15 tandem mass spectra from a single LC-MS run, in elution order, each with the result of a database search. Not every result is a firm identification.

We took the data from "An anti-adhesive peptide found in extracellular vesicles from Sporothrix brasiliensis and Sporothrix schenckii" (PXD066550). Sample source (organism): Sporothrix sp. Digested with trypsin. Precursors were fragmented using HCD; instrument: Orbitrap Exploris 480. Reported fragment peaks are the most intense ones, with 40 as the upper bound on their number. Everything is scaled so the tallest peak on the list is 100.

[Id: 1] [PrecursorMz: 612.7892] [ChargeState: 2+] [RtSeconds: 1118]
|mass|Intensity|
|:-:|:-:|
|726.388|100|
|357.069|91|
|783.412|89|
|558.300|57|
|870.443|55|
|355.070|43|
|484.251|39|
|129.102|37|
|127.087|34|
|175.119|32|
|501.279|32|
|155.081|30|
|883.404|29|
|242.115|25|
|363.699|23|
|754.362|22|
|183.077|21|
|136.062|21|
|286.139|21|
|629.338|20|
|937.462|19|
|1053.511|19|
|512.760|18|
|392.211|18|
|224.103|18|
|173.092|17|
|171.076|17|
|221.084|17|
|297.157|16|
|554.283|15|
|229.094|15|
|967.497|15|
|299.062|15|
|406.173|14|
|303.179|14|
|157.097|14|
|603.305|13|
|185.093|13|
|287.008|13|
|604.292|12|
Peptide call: [Carbamyl]-QGLEAENHQR, weak, 40%; else another sequence or form, weak, 60%
Peaks accounted for:
mz,ion
175.119,y1
303.179,y2
554.283,y4
754.362,y6
883.404,y7
1053.511,y9
229.094,b2

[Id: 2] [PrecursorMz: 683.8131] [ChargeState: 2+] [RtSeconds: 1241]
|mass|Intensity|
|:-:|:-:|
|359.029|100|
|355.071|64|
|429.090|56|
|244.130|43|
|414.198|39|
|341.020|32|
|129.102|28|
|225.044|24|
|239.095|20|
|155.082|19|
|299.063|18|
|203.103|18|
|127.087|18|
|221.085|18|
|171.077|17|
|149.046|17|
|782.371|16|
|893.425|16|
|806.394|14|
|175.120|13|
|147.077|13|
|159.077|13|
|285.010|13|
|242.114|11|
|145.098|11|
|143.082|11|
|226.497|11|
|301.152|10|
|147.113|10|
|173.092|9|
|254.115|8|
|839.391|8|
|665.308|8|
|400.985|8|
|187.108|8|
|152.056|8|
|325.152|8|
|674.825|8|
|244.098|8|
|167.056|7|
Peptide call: ATGGDGTGAEDLSSK as its M+1 isotope, weak, 60%; else another sequence or form, weak, 40%
Peaks accounted for:
mz,ion
147.113,y1
806.394,y8
173.092,b2
129.102,y1-18
155.082,b2-18
145.098,a2

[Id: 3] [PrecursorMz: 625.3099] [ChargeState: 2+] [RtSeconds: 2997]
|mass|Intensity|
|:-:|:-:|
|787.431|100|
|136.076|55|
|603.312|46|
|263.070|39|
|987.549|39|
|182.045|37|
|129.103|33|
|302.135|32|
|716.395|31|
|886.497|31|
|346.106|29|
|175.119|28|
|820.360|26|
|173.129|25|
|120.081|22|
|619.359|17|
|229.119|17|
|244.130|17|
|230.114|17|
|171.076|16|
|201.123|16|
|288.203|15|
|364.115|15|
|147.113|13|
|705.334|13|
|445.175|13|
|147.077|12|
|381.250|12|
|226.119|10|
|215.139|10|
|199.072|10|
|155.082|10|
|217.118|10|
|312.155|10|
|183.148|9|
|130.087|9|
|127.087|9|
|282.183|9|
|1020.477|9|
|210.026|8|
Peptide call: not identified

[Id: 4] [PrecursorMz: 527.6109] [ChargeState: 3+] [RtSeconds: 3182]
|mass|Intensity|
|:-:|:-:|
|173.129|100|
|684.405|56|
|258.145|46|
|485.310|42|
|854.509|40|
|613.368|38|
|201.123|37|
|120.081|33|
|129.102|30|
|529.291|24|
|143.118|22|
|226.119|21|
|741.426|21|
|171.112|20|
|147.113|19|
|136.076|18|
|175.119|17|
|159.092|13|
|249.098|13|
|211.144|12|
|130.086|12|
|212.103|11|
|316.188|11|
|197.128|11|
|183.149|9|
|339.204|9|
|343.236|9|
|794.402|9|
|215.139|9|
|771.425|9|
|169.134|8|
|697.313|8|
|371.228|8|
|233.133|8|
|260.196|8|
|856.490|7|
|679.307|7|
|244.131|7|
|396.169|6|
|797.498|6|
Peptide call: IHSEETLEIPEGVK, moderate, 80%; else another sequence or form, very weak, 20%
Peaks accounted for:
mz,ion
147.113,y1
529.291,y5
771.425,y7
697.313,b6
129.102,y1-18
130.086,y1-17
679.307,b6-18

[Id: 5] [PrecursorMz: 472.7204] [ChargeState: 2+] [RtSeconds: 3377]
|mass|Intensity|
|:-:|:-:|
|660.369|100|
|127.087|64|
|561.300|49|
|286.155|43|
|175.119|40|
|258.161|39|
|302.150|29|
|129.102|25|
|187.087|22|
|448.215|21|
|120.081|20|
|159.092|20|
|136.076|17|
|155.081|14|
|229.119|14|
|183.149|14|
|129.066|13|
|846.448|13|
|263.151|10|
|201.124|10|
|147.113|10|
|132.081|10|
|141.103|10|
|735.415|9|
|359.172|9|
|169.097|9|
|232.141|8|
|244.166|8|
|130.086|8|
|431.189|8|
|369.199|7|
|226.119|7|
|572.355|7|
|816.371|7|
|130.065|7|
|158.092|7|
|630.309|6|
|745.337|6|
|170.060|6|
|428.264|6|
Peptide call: GAADNFHGR, very strong, 99%
Peaks accounted for:
mz,ion
175.119,y1
232.141,y2
369.199,y3
630.309,y5
745.337,y6
816.371,y7
129.066,b2
158.092,y1-17
120.081,imm F

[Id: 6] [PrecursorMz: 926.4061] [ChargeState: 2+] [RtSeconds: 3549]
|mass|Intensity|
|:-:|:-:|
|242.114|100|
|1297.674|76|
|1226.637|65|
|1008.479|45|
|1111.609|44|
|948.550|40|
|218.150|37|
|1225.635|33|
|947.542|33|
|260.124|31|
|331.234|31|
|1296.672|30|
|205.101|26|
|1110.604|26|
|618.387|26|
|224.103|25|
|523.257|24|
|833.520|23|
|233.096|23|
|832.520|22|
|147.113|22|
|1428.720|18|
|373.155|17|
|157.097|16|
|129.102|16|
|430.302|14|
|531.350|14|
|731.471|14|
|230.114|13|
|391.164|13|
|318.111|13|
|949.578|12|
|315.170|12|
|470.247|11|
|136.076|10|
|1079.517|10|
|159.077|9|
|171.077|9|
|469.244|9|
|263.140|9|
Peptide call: VADGDGPC[Carbamidomethyl]APPEYAEFR as its M+1 isotope, weak, 60%; else another sequence or form, weak, 40%
Peaks accounted for:
mz,ion
1008.479,y8
1079.517,y9
136.076,imm Y

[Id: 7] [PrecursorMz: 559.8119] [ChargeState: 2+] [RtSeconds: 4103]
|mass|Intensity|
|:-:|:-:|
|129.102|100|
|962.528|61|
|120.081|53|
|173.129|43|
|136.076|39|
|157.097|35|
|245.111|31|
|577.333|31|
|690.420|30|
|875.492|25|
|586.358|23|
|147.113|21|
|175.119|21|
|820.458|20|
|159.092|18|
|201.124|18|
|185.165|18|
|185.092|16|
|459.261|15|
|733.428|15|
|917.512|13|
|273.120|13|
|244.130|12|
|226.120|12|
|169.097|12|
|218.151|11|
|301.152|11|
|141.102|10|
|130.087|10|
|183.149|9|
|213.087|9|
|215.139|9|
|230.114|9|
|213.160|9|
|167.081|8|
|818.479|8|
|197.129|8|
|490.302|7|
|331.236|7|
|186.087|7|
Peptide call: [Carbamyl]-ISGQLSTITR, strong, 90%
Peaks accounted for:
mz,ion
175.119,y1
490.302,y4
577.333,y5
690.420,y6
818.479,y7
875.492,y8
962.528,y9
157.097,b1
244.130,b2
301.152,b3
226.120,b2-18
129.102,a1
173.129,internal LS-28
186.087,internal GQ
197.129,internal TI-18
201.124,internal LS
215.139,internal TI
273.120,internal SGQ

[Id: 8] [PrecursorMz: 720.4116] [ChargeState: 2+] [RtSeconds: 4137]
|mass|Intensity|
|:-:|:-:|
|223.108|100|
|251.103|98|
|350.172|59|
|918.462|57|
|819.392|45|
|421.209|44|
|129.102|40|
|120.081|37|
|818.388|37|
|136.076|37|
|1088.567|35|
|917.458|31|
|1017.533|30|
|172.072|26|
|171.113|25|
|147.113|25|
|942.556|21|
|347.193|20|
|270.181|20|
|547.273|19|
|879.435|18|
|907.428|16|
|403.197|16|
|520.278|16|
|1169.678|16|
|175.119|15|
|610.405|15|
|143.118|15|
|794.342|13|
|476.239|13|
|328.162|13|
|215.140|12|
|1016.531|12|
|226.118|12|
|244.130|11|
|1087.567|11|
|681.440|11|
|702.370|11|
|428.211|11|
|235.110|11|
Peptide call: [Carbamyl]-QVGAVNFAPLKPR, weak, 40%; else another sequence or form, weak, 60%
Peaks accounted for:
mz,ion
175.119,y1
610.405,y5
681.440,y6
942.556,y8
1169.678,y11
172.072,b1
328.162,b3
120.081,imm F

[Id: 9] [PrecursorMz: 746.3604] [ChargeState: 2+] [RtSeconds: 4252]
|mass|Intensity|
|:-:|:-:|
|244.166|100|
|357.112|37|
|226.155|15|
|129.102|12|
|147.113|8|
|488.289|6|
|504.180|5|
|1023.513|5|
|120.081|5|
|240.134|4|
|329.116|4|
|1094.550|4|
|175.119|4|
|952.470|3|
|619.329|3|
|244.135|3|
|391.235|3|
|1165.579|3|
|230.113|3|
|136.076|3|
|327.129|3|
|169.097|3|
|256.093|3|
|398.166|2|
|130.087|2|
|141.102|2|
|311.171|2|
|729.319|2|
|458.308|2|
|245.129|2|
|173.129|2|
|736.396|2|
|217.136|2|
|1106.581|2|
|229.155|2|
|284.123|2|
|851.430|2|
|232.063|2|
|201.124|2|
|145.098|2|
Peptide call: [Carbamyl]-DPAAAATDYDIAVR, weak, 40%; else another sequence or form, weak, 60%
Peaks accounted for:
mz,ion
175.119,y1
458.308,y4
736.396,y6
851.430,y7
952.470,y8
1023.513,y9
1094.550,y10
1165.579,y11
256.093,b2
327.129,b3
398.166,b4
136.076,imm Y

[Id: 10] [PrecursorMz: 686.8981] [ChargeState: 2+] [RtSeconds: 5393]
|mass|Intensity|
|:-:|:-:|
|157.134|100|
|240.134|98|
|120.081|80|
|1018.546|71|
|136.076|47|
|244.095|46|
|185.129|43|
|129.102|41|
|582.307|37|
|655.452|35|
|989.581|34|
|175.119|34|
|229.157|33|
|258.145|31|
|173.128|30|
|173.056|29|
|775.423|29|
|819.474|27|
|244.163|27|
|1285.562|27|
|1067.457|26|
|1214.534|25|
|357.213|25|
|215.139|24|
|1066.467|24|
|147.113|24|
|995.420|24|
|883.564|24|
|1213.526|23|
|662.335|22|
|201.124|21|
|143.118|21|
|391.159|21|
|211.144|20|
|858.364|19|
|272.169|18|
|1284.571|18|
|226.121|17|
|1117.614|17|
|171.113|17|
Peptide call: [Carbamyl]-EAFVIDPLIGKK, strong, 90%
Peaks accounted for:
mz,ion
147.113,y1
655.452,y6
883.564,y8
173.056,b1
244.095,b2
391.159,b3
129.102,y1-18
120.081,imm F

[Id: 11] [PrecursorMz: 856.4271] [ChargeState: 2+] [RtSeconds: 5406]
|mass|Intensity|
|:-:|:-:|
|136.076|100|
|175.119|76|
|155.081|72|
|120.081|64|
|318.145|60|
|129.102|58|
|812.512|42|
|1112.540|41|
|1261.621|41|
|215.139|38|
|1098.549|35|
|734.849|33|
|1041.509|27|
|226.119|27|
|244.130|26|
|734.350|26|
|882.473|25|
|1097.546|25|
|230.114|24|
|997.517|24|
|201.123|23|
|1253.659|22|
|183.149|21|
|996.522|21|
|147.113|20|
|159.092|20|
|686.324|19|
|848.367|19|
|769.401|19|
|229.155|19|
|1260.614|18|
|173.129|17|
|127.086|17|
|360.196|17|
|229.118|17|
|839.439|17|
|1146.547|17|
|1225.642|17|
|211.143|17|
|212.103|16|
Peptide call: IDEQIATEYLC[Carbamidomethyl]SLR as its M+1 isotope, moderate, 75%; else another sequence or form, very weak, 25%
Peaks accounted for:
mz,ion
175.119,y1
1041.509,y8
1112.540,y9
1225.642,y10
229.118,b2
201.123,a2
136.076,imm Y

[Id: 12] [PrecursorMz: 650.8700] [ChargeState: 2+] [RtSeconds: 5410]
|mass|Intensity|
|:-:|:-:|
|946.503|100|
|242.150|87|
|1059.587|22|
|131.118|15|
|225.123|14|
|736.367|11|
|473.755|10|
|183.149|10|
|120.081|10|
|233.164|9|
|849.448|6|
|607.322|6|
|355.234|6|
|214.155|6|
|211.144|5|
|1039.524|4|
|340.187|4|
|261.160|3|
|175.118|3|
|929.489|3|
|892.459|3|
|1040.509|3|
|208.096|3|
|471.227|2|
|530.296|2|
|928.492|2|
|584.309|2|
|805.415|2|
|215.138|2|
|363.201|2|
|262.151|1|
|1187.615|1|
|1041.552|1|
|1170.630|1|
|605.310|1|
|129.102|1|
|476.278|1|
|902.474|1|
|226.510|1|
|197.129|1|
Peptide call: unknown

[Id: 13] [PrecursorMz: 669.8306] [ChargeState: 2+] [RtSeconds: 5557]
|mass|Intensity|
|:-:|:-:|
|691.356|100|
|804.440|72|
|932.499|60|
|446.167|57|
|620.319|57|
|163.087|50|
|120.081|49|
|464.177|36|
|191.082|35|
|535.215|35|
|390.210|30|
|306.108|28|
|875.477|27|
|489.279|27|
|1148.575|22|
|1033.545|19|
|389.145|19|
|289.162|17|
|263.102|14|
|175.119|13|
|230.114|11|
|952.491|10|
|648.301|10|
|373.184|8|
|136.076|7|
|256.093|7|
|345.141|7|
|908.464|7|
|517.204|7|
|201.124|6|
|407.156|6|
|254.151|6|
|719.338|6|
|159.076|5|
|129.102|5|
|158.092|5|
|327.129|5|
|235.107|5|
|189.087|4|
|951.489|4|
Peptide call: [Carbamyl]-FDTGALAMVTGGR, strong, 90%
Peaks accounted for:
mz,ion
175.119,y1
289.162,y3
390.210,y4
489.279,y5
620.319,y6
691.356,y7
804.440,y8
875.477,y9
932.499,y10
1033.545,y11
1148.575,y12
191.082,b1
306.108,b2
407.156,b3
464.177,b4
535.215,b5
648.301,b6
719.338,b7
158.092,y1-17
373.184,y4-17
389.145,b3-18
446.167,b4-18
517.204,b5-18
163.087,a1
159.076,internal TG
201.124,internal VT
230.114,internal TGA
345.141,internal DTGA
120.081,imm F

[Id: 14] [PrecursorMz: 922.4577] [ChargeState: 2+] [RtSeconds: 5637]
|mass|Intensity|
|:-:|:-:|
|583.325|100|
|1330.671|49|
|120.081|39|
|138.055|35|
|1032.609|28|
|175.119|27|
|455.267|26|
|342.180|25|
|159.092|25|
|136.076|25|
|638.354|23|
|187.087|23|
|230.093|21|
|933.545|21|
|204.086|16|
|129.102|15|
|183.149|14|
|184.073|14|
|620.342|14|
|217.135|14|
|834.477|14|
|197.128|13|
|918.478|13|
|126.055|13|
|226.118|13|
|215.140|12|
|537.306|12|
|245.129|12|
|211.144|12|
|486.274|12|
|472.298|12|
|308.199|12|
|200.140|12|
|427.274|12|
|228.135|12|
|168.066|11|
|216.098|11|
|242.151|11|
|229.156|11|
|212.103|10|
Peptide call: [Carbamyl]-WVGQPTDVAVMDLVDR, weak, 40%; else another sequence or form, weak, 60%
Peaks accounted for:
mz,ion
175.119,y1
918.478,y8
1330.671,y12
230.093,b1
159.092,imm W

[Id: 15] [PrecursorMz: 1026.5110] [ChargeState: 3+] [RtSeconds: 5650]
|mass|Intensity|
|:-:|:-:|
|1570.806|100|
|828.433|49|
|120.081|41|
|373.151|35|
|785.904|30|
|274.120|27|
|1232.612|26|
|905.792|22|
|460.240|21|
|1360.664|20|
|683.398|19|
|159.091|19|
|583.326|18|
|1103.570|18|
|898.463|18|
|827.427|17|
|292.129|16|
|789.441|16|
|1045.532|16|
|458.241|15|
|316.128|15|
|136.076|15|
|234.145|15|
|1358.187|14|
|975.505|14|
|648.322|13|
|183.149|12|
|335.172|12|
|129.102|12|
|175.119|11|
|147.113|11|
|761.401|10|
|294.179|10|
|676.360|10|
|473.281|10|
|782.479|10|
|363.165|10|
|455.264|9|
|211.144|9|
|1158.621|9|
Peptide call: FSGAPPVSIDQTVSDFDGVLFHISTP[Oxidation]EAK, very weak, 30%; else another sequence or form, moderate, 70%
Peaks accounted for:
mz,ion
147.113,y1
460.240,y4
648.322,y6
761.401,y7
898.463,y8
1045.532,y9
1158.621,y10
1358.187,y25^2
292.129,b3
363.165,b4
129.102,y1-18
274.120,b3-18
335.172,a4
294.179,internal PPV
120.081,imm F